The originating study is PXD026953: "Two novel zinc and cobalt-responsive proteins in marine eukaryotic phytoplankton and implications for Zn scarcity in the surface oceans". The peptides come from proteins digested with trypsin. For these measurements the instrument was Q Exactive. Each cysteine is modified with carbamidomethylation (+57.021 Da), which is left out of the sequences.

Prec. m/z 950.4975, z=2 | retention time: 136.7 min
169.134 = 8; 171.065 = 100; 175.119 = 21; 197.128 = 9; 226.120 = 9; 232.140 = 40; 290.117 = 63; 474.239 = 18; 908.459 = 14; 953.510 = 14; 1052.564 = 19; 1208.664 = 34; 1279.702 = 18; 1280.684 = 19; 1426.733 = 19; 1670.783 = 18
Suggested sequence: AAM[Oxidation]LAFAGVVTQSVLYDK
Est. probability: 0.90
Bonds covered: 6 of 17
Protein: Fucoxanthin chlorophyll a/c light-harvesting protein, lhcr type (Lhcr14, B8C0K4)
Protein positions: 181-198
Neutral mass: 1898.980 Da
Interpreted peaks:
953.510  y8
1052.564  y9
1208.664  y11
1279.702  y12
1426.733  y13
290.117  b3
474.239  b5
226.120  b3-CH4SO